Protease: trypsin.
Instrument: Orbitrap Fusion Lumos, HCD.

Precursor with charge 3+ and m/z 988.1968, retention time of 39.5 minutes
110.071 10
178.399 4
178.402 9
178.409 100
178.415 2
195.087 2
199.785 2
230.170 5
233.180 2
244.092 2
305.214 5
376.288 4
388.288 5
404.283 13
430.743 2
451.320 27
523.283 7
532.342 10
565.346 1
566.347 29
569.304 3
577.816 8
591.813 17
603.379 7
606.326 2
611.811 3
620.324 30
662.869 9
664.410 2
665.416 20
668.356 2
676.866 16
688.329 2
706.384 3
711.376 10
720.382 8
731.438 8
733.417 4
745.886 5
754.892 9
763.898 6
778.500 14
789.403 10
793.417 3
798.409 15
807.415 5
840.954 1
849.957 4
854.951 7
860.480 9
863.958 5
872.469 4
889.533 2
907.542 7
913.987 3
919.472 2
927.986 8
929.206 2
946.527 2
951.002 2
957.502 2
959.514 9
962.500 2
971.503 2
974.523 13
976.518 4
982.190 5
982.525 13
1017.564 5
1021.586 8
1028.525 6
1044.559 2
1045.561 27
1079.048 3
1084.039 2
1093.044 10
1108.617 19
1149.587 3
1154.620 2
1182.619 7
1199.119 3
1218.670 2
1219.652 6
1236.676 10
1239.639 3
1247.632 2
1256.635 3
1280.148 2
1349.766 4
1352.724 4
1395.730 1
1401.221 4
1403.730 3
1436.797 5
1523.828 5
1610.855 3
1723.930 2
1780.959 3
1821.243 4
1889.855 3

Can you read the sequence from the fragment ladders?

For the precursor at m/z 988.1968 in charge state 3+, the neutral mass is 2961.569 Da.

y series, read from the C-terminus, starting from water plus a proton (19.018):
y1 451.320: +432.302 = K(+304.21)
y2 566.347: +115.027 = D
y3 665.416: +99.069 = V
y4 778.500: +113.084 = L/I
y5 907.542: +129.042 = E
y6 1021.586: +114.044 = N
y7 1108.617: +87.031 = S
y8 1236.676: +128.059 = Q
y9 1349.766: +113.090 = L/I
y10 1436.797: +87.031 = S
y11 1523.828: +87.031 = S
y12 1610.855: +87.027 = S
y13 1723.930: +113.075 = L/I
y14 1780.959: +57.029 = G
From: last y ion; to: whole peptide (MH+); difference: 1181.62 = a gap, not read here

From a start of one proton (1.007), the b ions read from the N-terminal end:
b1 404.283: +403.276 = V with the terminal +304.21
b2 532.342: +128.059 = Q
b3 603.379: +71.037 = A
b4 731.438: +128.059 = Q
b5 860.480: +129.042 = E
b6 974.523: +114.043 = N
b7 1045.561: +71.038 = A
b8 1182.619: +137.058 = H
b9 1239.639: +57.020 = G
b10 1352.724: +113.085 = L/I

It matches [TMTpro]-VQAQENAHGLSSSLQSNELVDK[TMTpro], which is 2961.565 Da by calculation. The masses do not tell L from I, so that choice is not read from the ladders.

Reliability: 0.99
What each peak is: 110.071 = imm H; 195.087 = internal-HG; 244.092 = internal-EN; 305.214 = tag ion; 376.288 = a1; 404.283 = b1; 451.320 = y1; 532.342 = b2; 566.347 = y2; 591.813 = b8^2; 603.379 = b3; 611.811 = b9-17^2; 620.324 = b9^2; 665.416 = y3; 668.356 = b10-17^2; 676.866 = b10^2; 711.376 = b11-18^2; 720.382 = b11^2; 731.438 = b4; 754.892 = b12-18^2; 763.898 = b12^2; 778.500 = y4; 798.409 = b13-18^2; 807.415 = b13^2; 854.951 = b14-18^2; 860.480 = b5; 863.958 = b14^2; 889.533 = y5-18; 907.542 = y5; 919.472 = b15-17^2; 927.986 = b15^2; 946.527 = a6; 951.002 = y15-17^2; 957.502 = b6-17; 959.514 = y15^2; 962.500 = b16-18^2; 971.503 = b16^2; 974.523 = b6; 982.190 = parent-18^3; 982.525 = parent-17^3; 1017.564 = a7; 1021.586 = y6; 1028.525 = b17^2; 1045.561 = b7; 1084.039 = b18-18^2; 1093.044 = b18^2; 1108.617 = y7; 1149.587 = b19^2; 1154.620 = a8; 1182.619 = b8; 1199.119 = b20^2; 1218.670 = y8-18; 1219.652 = y8-17; 1236.676 = y8; 1239.639 = b9; 1247.632 = b21-18^2; 1256.635 = b21^2; 1280.148 = y21^2; 1349.766 = y9; 1352.724 = b10; 1436.797 = y10; 1523.828 = y11; 1610.855 = y12; 1723.930 = y13; 1780.959 = y14